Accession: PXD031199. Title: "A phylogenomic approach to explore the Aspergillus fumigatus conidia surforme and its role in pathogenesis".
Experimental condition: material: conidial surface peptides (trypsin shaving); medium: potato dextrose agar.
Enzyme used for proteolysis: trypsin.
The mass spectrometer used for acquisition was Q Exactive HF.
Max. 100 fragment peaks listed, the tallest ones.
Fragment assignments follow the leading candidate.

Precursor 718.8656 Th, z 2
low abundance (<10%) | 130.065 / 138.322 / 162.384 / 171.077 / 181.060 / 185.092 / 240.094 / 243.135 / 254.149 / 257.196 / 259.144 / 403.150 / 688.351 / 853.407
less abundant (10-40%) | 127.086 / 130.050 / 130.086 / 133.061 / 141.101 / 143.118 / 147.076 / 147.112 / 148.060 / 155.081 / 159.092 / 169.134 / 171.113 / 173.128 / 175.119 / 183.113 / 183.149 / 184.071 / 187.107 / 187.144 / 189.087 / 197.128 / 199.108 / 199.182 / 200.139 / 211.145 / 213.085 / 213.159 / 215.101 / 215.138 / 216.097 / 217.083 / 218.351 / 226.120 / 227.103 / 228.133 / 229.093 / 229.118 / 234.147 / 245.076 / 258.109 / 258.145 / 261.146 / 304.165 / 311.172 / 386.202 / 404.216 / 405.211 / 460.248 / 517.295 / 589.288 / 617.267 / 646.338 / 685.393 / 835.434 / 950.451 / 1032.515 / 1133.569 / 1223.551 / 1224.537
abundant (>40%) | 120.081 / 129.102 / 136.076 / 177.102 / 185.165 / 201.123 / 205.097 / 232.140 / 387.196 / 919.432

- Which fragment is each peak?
  147.112: y1 | 404.216: y3 | 517.295: y4 | 646.338: y5 | 919.432: y8 | 1032.515: y9 | 1133.569: y10 | 205.097: b2 | 304.165: b3 | 405.211: b4 | 129.102: y1-H2O | 130.086: y1-NH3 | 258.145: y2-H2O | 386.202: y3-H2O | 387.196: b4-H2O | 177.102: a2 | 120.081: immonium F

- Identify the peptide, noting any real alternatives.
  GFVTLGSEELQEK
Est. probability: 99%

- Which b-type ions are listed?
  b2, b3 and b4.